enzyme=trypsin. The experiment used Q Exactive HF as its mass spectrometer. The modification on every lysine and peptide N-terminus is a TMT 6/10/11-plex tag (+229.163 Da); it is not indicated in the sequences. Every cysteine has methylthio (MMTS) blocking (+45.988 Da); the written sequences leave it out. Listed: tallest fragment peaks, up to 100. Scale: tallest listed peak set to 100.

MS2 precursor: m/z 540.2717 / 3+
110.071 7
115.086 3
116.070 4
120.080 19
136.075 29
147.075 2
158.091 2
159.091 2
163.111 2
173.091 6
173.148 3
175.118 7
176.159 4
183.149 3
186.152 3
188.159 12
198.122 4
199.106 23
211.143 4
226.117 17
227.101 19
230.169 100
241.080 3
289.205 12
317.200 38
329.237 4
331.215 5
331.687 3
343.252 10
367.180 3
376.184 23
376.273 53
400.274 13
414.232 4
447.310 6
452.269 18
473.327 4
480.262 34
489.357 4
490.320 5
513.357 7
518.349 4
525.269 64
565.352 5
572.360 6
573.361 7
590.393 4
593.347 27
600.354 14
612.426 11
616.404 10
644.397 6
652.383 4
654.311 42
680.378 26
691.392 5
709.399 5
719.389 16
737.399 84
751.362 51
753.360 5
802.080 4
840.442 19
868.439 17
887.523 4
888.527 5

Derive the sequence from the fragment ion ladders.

Precursor (3+) at m/z 540.2717: neutral mass 1617.793 Da.

y ladder, read from the C-terminal end, beginning with water plus a proton (19.018):
y1 376.273: +357.255 = K(+229.16)
y2 525.269: +148.996 = C(+45.99)
y3 654.311: +129.042 = E
y4 751.362: +97.051 = P
The gap from the last y ion to the whole peptide (MH+) is 867.44, which corresponds to a gap that this step does not resolve

b series, read from the N-terminus, beginning at a proton (1.007):
b1 317.200: +316.193 = S with the terminal +229.16
b2 480.262: +163.062 = Y
b3 593.347: +113.085 = L/I
b4 680.378: +87.031 = S
b5 737.399: +57.021 = G
b6 868.439: +131.040 = M

The matching sequence is SYLSGMPECK, which has a calculated mass of 1617.797 Da. Caveat: nothing in these steps tells L from I.

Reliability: 0.99
Explained peaks: y1 at 376.273; y2 at 525.269; y3 at 654.311; y4 at 751.362; y4^2 at 376.184; b1 at 317.200; b2 at 480.262; b3 at 593.347; b4 at 680.378; b5 at 737.399; b6 at 868.439; y4-H2O^2 at 367.180; b5-H2O at 719.389; a1 at 289.205; a2 at 452.269; a3 at 565.352; a4 at 652.383; a5 at 709.399; a6 at 840.442; int PE-CO at 199.106; int PE at 227.101; Imm-Y at 136.075; cleaved tag at 230.169